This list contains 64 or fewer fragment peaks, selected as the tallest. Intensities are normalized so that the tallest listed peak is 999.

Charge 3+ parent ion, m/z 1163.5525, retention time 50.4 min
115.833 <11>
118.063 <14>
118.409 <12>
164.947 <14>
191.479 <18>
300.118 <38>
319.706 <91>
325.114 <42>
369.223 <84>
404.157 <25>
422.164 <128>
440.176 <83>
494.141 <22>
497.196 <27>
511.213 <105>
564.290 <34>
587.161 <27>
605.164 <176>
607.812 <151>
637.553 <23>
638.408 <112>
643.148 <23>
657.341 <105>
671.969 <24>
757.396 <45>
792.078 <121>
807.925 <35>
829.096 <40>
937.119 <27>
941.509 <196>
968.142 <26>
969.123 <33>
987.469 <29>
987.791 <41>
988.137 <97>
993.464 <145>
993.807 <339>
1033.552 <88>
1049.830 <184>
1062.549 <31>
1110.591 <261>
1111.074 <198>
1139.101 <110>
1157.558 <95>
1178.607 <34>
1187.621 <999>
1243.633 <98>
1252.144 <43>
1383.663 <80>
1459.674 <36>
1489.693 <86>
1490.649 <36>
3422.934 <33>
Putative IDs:
1) QGSSPAPDSC[+57.0215]QPGPGPSPGLTSIVSGTSEDLRPPR (prob. 90%)
Modified residues: carbamidomethylation on C10
Chemical formula: C145H234N44O54S
Calculated monoisotopic mass: 3487.6638 Da
Precursor mass error: -8.1 ppm
Matched intensity: 54%
Bond coverage: 12 of 34
Source protein: Zinc finger protein 414 (ZNF414, Q96IQ9)
Protein positions: 66-100
Measured neutral mass: 3487.636 Da
Identified fragments:
115.833 <11> = none
118.063 <14> = none
118.409 <12> = none
164.947 <14> = none
191.479 <18> = none
300.118 <38> = internal-PDS
319.706 <91> = y5++
325.114 <42> = none
369.223 <84> = y3+
404.157 <25> = none
422.164 <128> = none
440.176 <83> = b5-NH3+
494.141 <22> = none
497.196 <27> = none
511.213 <105> = b6-NH3+
564.290 <34> = y10++
587.161 <27> = none
605.164 <176> = none
607.812 <151> = y11++
637.553 <23> = none
638.408 <112> = y5+
643.148 <23> = none
657.341 <105> = y12++
671.969 <24> = none
757.396 <45> = y14++
792.078 <121> = none
807.925 <35> = y15++
829.096 <40> = none
937.119 <27> = none
941.509 <196> = y18++
968.142 <26> = none
969.123 <33> = none
987.469 <29> = none
987.791 <41> = none
988.137 <97> = none
993.464 <145> = none
993.807 <339> = none
1033.552 <88> = y20++
1049.830 <184> = none
1062.549 <31> = none
1110.591 <261> = y22++
1111.074 <198> = none
1139.101 <110> = y23++
1157.558 <95> = p-H2O+++
1178.607 <34> = y24-H2O++
1187.621 <999> = y24++
1243.633 <98> = none
1252.144 <43> = none
1383.663 <80> = none
1459.674 <36> = none
1489.693 <86> = none
1490.649 <36> = none
3422.934 <33> = none

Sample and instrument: Sample from Homo sapiens. MS2 fragmentation method: HCD.